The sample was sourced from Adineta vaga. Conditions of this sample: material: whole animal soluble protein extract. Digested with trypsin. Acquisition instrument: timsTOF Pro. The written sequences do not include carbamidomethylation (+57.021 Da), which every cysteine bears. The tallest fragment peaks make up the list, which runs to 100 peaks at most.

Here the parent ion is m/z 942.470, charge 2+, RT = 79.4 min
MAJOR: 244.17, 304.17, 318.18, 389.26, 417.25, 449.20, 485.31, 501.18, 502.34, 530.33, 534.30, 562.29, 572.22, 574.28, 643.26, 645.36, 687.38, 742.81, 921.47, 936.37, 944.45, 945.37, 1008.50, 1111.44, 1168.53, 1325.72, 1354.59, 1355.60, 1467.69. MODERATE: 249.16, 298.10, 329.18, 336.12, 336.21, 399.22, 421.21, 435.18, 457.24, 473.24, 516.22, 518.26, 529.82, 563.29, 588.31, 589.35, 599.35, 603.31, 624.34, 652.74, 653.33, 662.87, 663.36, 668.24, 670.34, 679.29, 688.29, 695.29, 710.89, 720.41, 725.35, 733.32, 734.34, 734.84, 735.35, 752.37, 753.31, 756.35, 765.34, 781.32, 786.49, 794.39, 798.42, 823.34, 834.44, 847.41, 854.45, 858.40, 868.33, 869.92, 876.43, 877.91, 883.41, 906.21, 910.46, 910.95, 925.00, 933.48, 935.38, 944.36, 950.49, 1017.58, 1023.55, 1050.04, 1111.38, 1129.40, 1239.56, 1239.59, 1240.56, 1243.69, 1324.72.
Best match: LFGVIDACSSFLTNDPK
Assignment confidence: 99%
Modifications: only the fixed ones
Chemical formula: C84H130N20O27S
Theoretical neutral mass: 1882.9135 Da
Cleavages seen: 12 of 16
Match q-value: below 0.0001
Neutral mass: 1882.925 Da
What each peak is:
244.17 y2
304.17 internal FGV
318.18 b3
329.18 internal LTN
389.26 a4
399.22 internal VIDA
417.25 b4
473.24 y4
502.34 a5
530.33 b5
574.28 y5
645.36 b6
670.34 y6-NH3
687.38 y6
734.34 y13(2+)
834.44 y7
876.43 b8
921.47 y8
1008.50 y9
1168.53 y10
1239.56 y11
1240.56 y11 13C
1354.59 y12
1355.60 y12 13C
1467.69 y13